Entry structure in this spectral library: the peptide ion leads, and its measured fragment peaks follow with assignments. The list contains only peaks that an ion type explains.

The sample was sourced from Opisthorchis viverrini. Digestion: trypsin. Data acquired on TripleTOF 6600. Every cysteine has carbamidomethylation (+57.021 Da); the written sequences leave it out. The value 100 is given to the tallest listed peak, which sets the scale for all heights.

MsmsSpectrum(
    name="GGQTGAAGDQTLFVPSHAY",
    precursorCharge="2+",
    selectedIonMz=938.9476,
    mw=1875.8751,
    mz_array=[322.144, 344.162, 390.167, 393.182, 454.206, 455.174, 472.209, 525.241, 543.255, 574.279, 673.330, 812.891, 820.402, 826.338, 933.469, 1057.482, 1187.533, 1204.548, 1285.583, 1303.604, 1334.603, 1405.654, 1459.634, 1476.692],
    intensity_array=[18, 36, 27, 45, 27, 18, 36, 66, 30, 91, 100, 18, 55, 18, 48, 37, 45, 27, 39, 100, 82, 66, 15, 41],
    ion=["internal PSH", "b4", "y3", "internal PSHA", "b6-H2O", "b6-NH3", "b6", "b7-H2O", "b7", "y5", "y6", "b17^2", "y7", "b10-NH3", "y8", "b12", "b13-NH3", "b13", "b14-H2O", "b14", "y12", "y13", "y14-NH3", "y14"]
)
Confidence: 0.99

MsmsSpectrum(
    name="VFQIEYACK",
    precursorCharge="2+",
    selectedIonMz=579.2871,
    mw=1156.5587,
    mz_array=[120.080, 147.113, 219.147, 247.141, 276.137, 307.141, 371.192, 375.199, 378.181, 389.212, 447.220, 488.275, 521.234, 541.234, 570.777, 652.283, 670.294, 783.369, 893.407, 894.406, 911.431, 912.422, 1058.493],
    intensity_array=[12, 3, 34, 12, 6, 2, 1, 14, 10, 2, 10, 1, 2, 5, 4, 4, 32, 80, 11, 21, 100, 2, 24],
    ion=["imm. F", "y1", "a2", "b2", "internal FQ", "y2", "internal QIE", "b3", "y3", "internal FQI", "y7-H2O^2", "b4", "y8-NH3^2", "y4", "prec-NH3^2", "y5-H2O", "y5", "y6", "y7-H2O", "y7-NH3", "y7", "y7 isotope", "y8"]
)
Confidence: 0.99